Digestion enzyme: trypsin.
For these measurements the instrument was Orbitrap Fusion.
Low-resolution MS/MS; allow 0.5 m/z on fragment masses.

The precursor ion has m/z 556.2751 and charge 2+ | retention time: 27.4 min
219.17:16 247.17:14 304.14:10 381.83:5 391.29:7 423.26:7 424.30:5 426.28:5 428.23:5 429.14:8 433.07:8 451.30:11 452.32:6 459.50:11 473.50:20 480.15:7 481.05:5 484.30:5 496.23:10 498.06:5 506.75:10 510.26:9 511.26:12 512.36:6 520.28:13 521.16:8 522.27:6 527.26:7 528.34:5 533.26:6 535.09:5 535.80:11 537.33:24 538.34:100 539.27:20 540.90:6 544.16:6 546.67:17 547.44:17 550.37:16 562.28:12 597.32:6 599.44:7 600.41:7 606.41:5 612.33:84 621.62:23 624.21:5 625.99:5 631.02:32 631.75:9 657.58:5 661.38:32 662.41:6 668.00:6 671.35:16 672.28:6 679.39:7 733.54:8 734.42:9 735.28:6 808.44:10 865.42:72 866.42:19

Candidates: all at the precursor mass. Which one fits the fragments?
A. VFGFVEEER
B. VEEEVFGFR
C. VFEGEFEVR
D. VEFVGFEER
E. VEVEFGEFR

It's A: VFGFVEEER. Matched b and y ions: 11 for A, 2 for B, 7 for C, 5 for D and 3 for E.

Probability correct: 0.99
Peak annotations: a2 219.17 | b2 247.17 | y2 or b3 304.14 | a4 423.26 | b4 451.30 | y8++ 506.75 | prec-H2O++ 547.44 | b5 550.37 | y4 562.28 | y5 661.38 | y5 iso1 662.41 | b6 679.39 | y6 or b7 808.44 | y7 865.42 | y7 iso1 866.42